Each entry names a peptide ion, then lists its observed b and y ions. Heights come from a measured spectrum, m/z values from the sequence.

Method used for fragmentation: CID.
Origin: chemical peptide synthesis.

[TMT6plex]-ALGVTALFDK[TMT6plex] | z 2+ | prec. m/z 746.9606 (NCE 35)
301.21	27	b1
376.28	96	y1
471.31	70	b3
491.30	1	y2
540.32	12	y8^2+
638.37	5	y3
671.43	51	b5
822.49	100	y5
1022.61	81	y7
1117.65	63	b9
1192.71	39	y9

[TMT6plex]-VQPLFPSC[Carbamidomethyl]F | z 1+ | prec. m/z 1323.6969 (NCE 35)
457.30	25	b2
510.20	16	y4
554.35	5	b3
657.27	8	y5
667.43	37	b4
770.35	2	y6
814.50	100	b5
867.41	22	y7
911.56	2	b6
995.47	7	y8
998.59	7	b7
1158.62	13	b8

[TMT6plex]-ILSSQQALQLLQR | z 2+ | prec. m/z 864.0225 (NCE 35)
303.18	5	y2
343.25	61	b1
416.26	11	y3
456.34	66	b2
529.35	19	y4
543.37	29	b3
630.40	15	b4
657.40	25	y5
692.90	1	y12^2+
758.46	23	b5
770.49	22	y6
841.53	36	y7
886.52	30	b6
957.56	39	b7
969.58	29	y8
1070.64	33	b8
1097.64	20	y9
1184.67	38	y10
1198.70	32	b9
1271.71	83	y11
1311.78	20	b10
1384.79	100	y12
1424.87	15	b11
1552.93	14	b12

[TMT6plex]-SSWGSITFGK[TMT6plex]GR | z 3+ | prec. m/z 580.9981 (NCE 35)
175.12	2	y1
317.20	3	b1
323.71	2	y4^2+
397.25	4	y5^2+
404.23	3	b2
447.77	4	y6^2+
504.31	3	y7^2+
547.83	2	y8^2+
590.31	3	b3
646.42	5	y4
647.34	8	b4
669.38	5	y10^2+
712.90	15	y11^2+
734.37	18	b5
755.43	4	b10^2+
783.94	23	b11^2+
793.49	100	y5
847.45	6	b6
894.54	5	y6
948.50	4	b7
1151.67	1	y9

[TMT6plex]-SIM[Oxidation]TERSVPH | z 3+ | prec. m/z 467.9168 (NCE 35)
156.08	6	y1
253.13	6	y2
298.17	4	y5^2+
362.69	2	y6^2+
430.29	2	b2
525.78	10	b7^2+
543.27	19	y9^2+
575.31	100	b8^2+
577.32	2	b3
623.84	27	b9^2+

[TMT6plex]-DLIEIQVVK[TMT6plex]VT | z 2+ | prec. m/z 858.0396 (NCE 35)
345.20	18	b1
458.28	17	b2
571.37	20	b3
572.86	3	y8^2+
576.39	13	y3
675.46	13	y4
685.94	2	y10^2+
700.41	35	b4
748.98	69	b9^2+
774.53	11	y5
798.51	100	b10^2+
813.49	19	b5
902.59	14	y6
941.55	19	b6
1015.67	16	y7
1040.62	17	b7
1139.69	14	b8
1144.71	19	y8
1257.80	8	y9
1370.88	6	y10

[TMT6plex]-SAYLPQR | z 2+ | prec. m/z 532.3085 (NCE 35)
175.12	12	y1
317.20	9	b1
388.24	9	b2
400.23	11	y3
513.31	7	y4
551.30	44	b3
664.39	100	b4
676.38	13	y5
747.41	17	y6
761.44	2	b5
889.50	25	b6

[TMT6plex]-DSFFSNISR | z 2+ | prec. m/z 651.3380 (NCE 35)
245.14	10	y4^2+
262.15	5	y2
345.20	60	b1
375.24	6	y3
432.23	26	b2
479.24	2	y8^2+
489.28	12	y4
576.31	22	y5
579.30	54	b3
723.38	29	y6
726.37	50	b4
813.40	29	b5
870.45	29	y7
927.44	93	b6
957.48	100	y8
1040.53	44	b7
1127.56	41	b8

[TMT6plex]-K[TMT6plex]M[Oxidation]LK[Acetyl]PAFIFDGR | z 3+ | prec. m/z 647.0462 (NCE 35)
232.14	26	y2
294.22	2	b1^2+
367.74	2	b2^2+
424.28	3	b3^2+
461.74	2	y8^2+
494.24	2	y4
509.33	23	b4^2+
546.80	2	y9^2+
557.86	2	b5^2+
587.43	3	b1
593.38	7	b6^2+
607.32	3	y5
666.91	13	b7^2+
723.45	13	b8^2+
754.39	4	y6
796.99	2	b9^2+
825.43	3	y7
847.55	2	b3
854.50	100	b10^2+
883.01	2	b11^2+
922.48	34	y8
1017.65	5	b4
1092.58	2	y9